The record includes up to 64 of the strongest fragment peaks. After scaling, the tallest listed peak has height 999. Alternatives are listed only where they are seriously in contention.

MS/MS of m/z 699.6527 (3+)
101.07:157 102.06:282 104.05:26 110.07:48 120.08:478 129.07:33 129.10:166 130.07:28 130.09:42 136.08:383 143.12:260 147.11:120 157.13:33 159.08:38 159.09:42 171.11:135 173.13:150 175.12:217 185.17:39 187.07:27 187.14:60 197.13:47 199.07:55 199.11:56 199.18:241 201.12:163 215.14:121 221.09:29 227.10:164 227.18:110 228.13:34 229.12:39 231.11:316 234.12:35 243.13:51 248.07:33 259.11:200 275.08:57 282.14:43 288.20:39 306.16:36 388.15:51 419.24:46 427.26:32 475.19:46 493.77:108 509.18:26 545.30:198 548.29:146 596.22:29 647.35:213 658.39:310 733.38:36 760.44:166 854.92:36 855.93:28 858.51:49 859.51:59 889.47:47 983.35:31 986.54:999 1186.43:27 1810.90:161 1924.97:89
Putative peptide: (pyro)-QFESSC(cam)NFQPEIVELMR
Confidence in the match: firm, 99%
Modifications: cyclisation to pyroglutamate on the N-terminus and carbamidomethylation on C6
Molecular formula: C91H137N23O30S2
Intensity explained: 57%
Bonds covered: 12 of 16
Source protein: Uncharacterized protein (Tb03.3K10.370, Q57V56)
Position in protein: 775-791
Species: Trypanosoma brucei
Precursor neutral mass: 2095.936 Da
Fragment annotation:
101.07 157 Q immonium
102.06 282 E immonium
104.05 26 M immonium
110.07 48 ?
120.08 478 F immonium
129.07 33 ?
129.10 166 ?
130.07 28 ?
130.09 42 ?
136.08 383 ?
143.12 260 ?
147.11 120 ?
157.13 33 ?
159.08 38 ?
159.09 42 ?
171.11 135 ?
173.13 150 ?
175.12 217 y1
185.17 39 ?
187.07 27 ?
187.14 60 ?
197.13 47 ?
199.07 55 ?
199.11 56 int. PE-CO
199.18 241 ?
201.12 163 int. VE-CO
215.14 121 int. EI-CO
221.09 29 ?
227.10 164 int. PE
227.18 110 ?
228.13 34 ?
229.12 39 int. VE
231.11 316 a2
234.12 35 ?
243.13 51 int. EI
248.07 33 int. SC(cam)
259.11 200 b2
275.08 57 int. C(cam)N
282.14 43 ?
288.20 39 ?
306.16 36 y2
388.15 51 b3
419.24 46 y3
427.26 32 ?
475.19 46 b4
493.77 108 y8 2+
509.18 26 int. SC(cam)NF
545.30 198 ?
548.29 146 y4
596.22 29 ?
647.35 213 y5
658.39 310 ?
733.38 36 ?
760.44 166 y6
854.92 36 ?
855.93 28 ?
858.51 49 ?
859.51 59 ?
889.47 47 y7
983.35 31 b8
986.54 999 y8
1186.43 27 ?
1810.90 161 ?
1924.97 89 ?

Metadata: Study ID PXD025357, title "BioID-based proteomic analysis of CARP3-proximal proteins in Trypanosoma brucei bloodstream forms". Organism(s): Trypanosoma brucei. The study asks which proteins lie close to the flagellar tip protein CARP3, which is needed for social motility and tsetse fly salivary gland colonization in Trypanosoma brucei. Sample conditions: material: cells; time: bloodstream form. Protease: trypsin. The instrument in this experiment was Q Exactive. The software merged each recognised isotope cluster into one peak at charge 1.